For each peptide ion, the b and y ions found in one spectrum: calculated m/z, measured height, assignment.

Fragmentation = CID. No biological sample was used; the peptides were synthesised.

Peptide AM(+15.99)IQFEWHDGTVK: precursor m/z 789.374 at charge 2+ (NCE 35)
246.181;3 "y2"
332.164;10 "b3"
347.229;4 "y3"
404.250;25 "y4"
421.711;1 "y7++"
460.222;7 "b4"
486.233;1 "y8++"
519.277;22 "y5"
530.239;2 "b8++"
559.767;5 "y9++"
607.291;12 "b5"
616.264;1 "b10++"
623.796;15 "y10++"
656.336;44 "y6"
666.788;4 "b11++"
680.338;79 "y11++"
716.322;3 "b12++"
736.333;15 "b6"
753.856;8 "y12++"
842.416;64 "y7"
922.413;11 "b7"
971.458;62 "y8"
1059.472;16 "b8"
1118.526;100 "y9"
1174.499;30 "b9"
1231.520;6 "b10"
1246.585;37 "y10"
1332.568;8 "b11"
1359.669;26 "y11"
1431.636;13 "b12"

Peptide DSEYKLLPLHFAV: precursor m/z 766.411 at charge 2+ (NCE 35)
332.109;6 "b3"
336.192;2 "y3"
342.197;1 "y6++"
425.221;1 "b7++"
455.281;2 "y8++"
473.251;11 "y4"
495.172;18 "b4"
519.329;2 "y9++"
530.290;1 "b9++"
586.335;3 "y5"
598.819;72 "b10++"
600.861;12 "y10++"
623.267;5 "b5"
665.382;9 "y11++"
672.353;73 "b11++"
683.388;100 "y6"
707.872;77 "b12++"
708.898;26 "y12++"
736.351;19 "b6"
796.472;21 "y7"
849.435;86 "b7"
909.556;17 "y8"
946.488;2 "b8"
1037.651;11 "y9"
1059.572;28 "b9"
1196.631;17 "b10"
1200.714;4 "y10"
1329.757;1 "y11"
1343.699;1 "b11"
1414.737;1 "b12"

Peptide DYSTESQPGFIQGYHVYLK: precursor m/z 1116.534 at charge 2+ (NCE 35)
423.260;4 "y3"
467.177;1 "b4"
522.329;3 "y4"
596.220;3 "b5"
634.345;1 "y10++"
659.388;5 "y5"
683.252;3 "b6"
711.382;4 "y12++"
775.412;6 "y13++"
811.310;5 "b7"
818.928;2 "y14++"
822.451;2 "y6"
879.472;13 "y7"
883.449;2 "y15++"
905.408;1 "b16++"
908.363;2 "b8"
933.973;3 "y16++"
965.385;1 "b9"
977.489;7 "y17++"
986.939;2 "b17++"
1007.531;12 "y8"
1043.481;4 "b18++"
1059.021;6 "y18++"
1120.615;1 "y9"
1225.537;3 "b11"
1267.683;4 "y10"
1324.705;5 "y11"
1353.596;2 "b12"
1410.617;1 "b13"
1421.758;100 "y12"
1549.816;3 "y13"
1573.681;2 "b14"
1636.848;6 "y14"
1710.740;2 "b15"
1765.891;1 "y15"
1809.808;5 "b16"
1866.938;1 "y16"
1972.871;1 "b17"

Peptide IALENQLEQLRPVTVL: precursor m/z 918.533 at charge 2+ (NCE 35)
298.213;4 "b3"
332.218;1 "y3"
427.255;2 "b4"
431.286;1 "y4"
463.295;1 "y8++"
527.816;3 "y9++"
528.339;40 "y5"
541.298;2 "b5"
584.358;1 "y10++"
648.388;1 "y11++"
654.867;7 "b11++"
669.357;5 "b6"
684.440;73 "y6"
703.394;1 "b12++"
705.409;1 "y12++"
752.928;7 "b13++"
782.441;8 "b7"
797.524;22 "y7"
803.452;19 "b14++"
852.986;36 "b15++"
861.991;1 "y15++"
911.483;1 "b8"
925.583;17 "y8"
1039.542;15 "b9"
1054.625;24 "y9"
1152.626;42 "b10"
1167.710;13 "y10"
1295.768;4 "y11"
1308.727;100 "b11"
1405.780;1 "b12"
1409.811;9 "y12"
1504.848;8 "b13"
1538.854;2 "y13"
1605.896;1 "b14"
1651.938;1 "y14"
1704.964;1 "b15"
1722.975;1 "y15"

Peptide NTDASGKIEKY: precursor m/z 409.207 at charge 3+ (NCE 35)
155.592;1 "y2++"
182.081;4 "y1"
216.098;13 "b2"
220.113;1 "y3++"
276.655;5 "y4++"
310.176;1 "y2"
331.125;1 "b3"
337.659;1 "b7++"
340.703;1 "y5++"
369.213;3 "y6++"
394.201;1 "b8++"
402.162;2 "b4"
412.729;2 "y7++"
439.219;2 "y3"
448.248;18 "y8++"
489.194;1 "b5"
505.761;100 "y9++"
522.770;5 "b10++"
546.215;1 "b6"
552.303;3 "y4"
556.285;26 "y10++"
674.310;1 "b7"
680.398;1 "y5"
916.437;1 "b9"

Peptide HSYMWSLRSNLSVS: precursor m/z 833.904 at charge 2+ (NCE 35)
292.150;3 "y3"
388.162;9 "b3"
405.234;4 "y4"
438.251;3 "y8++"
453.202;3 "b7++"
519.202;11 "b4"
519.277;11 "y5"
531.253;7 "b8++"
606.309;12 "y6"
631.790;25 "b10++"
640.327;10 "y11++"
688.332;48 "b11++"
705.281;31 "b5"
731.848;35 "b12++"
762.410;90 "y7"
765.375;22 "y13++"
781.383;100 "b13++"
792.313;23 "b6"
875.495;13 "y8"
905.397;8 "b7"
962.527;23 "y9"
1061.499;15 "b8"
1148.531;31 "b9"
1148.606;31 "y10"
1262.573;5 "b10"
1279.646;18 "y11"
1375.658;2 "b11"
1442.710;22 "y12"
1462.690;1 "b12"
1529.742;13 "y13"

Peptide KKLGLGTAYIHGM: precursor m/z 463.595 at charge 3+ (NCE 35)
129.102;1 "b2++"
150.058;4 "y1"
172.573;1 "y3++"
185.644;1 "b3++"
207.080;16 "y2"
214.155;1 "b4++"
229.115;1 "y4++"
270.697;2 "b5++"
299.208;2 "b6++"
310.647;19 "y5++"
344.139;15 "y3"
346.165;18 "y6++"
349.732;10 "b7++"
370.281;2 "b3"
385.250;26 "b8++"
396.689;14 "y7++"
425.200;4 "y8++"
427.303;4 "b4"
457.223;19 "y4"
481.742;1 "y9++"
510.253;1 "y10++"
523.324;11 "b10++"
540.387;11 "b5"
566.795;6 "y11++"
591.853;48 "b11++"
597.408;12 "b6"
620.286;100 "y5"
620.364;100 "b12++"
630.842;16 "y12++"
691.323;44 "y6"
698.456;9 "b7"
769.493;4 "b8"
792.371;4 "y7"
849.392;4 "y8"
932.556;1 "b9"
1045.641;1 "b10"

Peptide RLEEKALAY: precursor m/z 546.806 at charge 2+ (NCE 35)
182.081;21 "y1"
253.118;40 "y2"
264.642;1 "b4++"
270.192;8 "b2"
283.171;1 "y5++"
328.690;9 "b5++"
364.208;36 "b6++"
366.202;8 "y3"
399.235;79 "b3"
412.213;7 "y7++"
420.751;88 "b7++"
437.239;6 "y4"
456.269;100 "b8++"
468.755;1 "y8++"
528.278;75 "b4"
565.334;4 "y5"
656.373;65 "b5"
694.377;14 "y6"
727.410;85 "b6"
823.420;2 "y7"
840.494;76 "b7"
911.531;9 "b8"
936.504;2 "y8"

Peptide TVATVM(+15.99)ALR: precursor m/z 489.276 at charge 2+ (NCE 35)
175.119;27 "y1"
201.123;36 "b2"
272.160;15 "b3"
288.203;15 "y2"
303.176;9 "y5++"
353.699;17 "y6++"
359.240;11 "y3"
373.208;7 "b4"
389.218;25 "y7++"
472.277;36 "b5"
506.276;14 "y4"
605.344;13 "y5"
619.312;8 "b6"
690.349;7 "b7"
706.392;17 "y6"
777.429;100 "y7"
803.433;16 "b8"
876.497;1 "y8"

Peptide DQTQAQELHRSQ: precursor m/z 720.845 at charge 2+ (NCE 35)
234.108;5 "y2"
244.093;9 "b2"
345.140;7 "b3"
390.210;70 "y3"
449.230;2 "y7++"
473.199;5 "b4"
484.749;5 "y8++"
526.244;11 "b9++"
527.268;100 "y4"
544.236;11 "b5"
548.778;9 "y9++"
599.302;62 "y10++"
604.294;73 "b10++"
640.353;62 "y5"
647.810;53 "b11++"
663.331;87 "y11++"
672.295;12 "b6"
769.395;50 "y6"
801.337;11 "b7"
897.454;59 "y7"
914.421;16 "b8"
968.491;70 "y8"
1051.480;45 "b9"
1096.549;13 "y9"
1197.597;9 "y10"
1207.581;10 "b10"
1294.613;3 "b11"

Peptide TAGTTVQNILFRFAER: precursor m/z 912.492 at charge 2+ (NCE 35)
304.162;4 "y2"
331.161;5 "b4"
375.199;11 "y3"
432.209;6 "b5"
522.267;38 "y4"
526.306;4 "y8++"
531.277;5 "b6"
583.327;9 "y9++"
647.357;15 "y10++"
659.336;7 "b7"
678.368;12 "y5"
696.891;31 "y11++"
725.396;5 "b13++"
747.415;39 "y12++"
773.379;15 "b8"
797.939;17 "y13++"
825.436;22 "b15++"
825.437;22 "y6"
826.449;51 "y14++"
886.463;42 "b9"
938.521;13 "y7"
999.547;15 "b10"
1051.605;11 "y8"
1146.615;7 "b11"
1165.648;14 "y9"
1293.706;7 "y10"
1302.716;26 "b12"
1392.775;5 "y11"
1449.785;6 "b13"
1493.822;4 "y12"
1520.822;11 "b14"
1649.865;100 "b15"
1651.891;13 "y14"
1722.929;1 "y15"